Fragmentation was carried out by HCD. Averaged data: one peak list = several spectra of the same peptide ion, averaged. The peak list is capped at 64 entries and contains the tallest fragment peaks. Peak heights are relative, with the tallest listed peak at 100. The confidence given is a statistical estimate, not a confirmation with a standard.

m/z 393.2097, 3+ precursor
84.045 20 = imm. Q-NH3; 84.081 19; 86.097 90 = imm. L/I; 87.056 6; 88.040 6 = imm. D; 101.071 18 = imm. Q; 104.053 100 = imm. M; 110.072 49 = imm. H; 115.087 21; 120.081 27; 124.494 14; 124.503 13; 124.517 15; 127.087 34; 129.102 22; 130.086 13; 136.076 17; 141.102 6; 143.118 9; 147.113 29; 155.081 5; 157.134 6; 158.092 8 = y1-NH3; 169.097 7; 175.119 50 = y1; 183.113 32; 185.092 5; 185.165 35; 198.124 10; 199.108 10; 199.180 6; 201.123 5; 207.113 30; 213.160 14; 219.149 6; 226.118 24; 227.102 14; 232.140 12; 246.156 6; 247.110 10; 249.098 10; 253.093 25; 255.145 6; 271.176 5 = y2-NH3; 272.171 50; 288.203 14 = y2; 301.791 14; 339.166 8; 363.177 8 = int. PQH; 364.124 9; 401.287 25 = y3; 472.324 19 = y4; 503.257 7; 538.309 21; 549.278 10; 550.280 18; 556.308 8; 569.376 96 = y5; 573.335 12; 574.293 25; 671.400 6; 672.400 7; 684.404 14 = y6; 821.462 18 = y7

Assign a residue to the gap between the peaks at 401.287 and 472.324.
gap=71.037; residue=alanine (A); residue mass=71.037

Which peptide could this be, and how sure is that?
MPQHDPALLR (0.99)

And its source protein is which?
Probable phospholipid transport protein YdbH (ydbH, P52645), residues 707 to 716.

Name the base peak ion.
That peak, m/z 104.053, is imm. M: the immonium ion of methionine.

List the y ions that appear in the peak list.
y1, y2, y3, y4, y5, y6 and y7.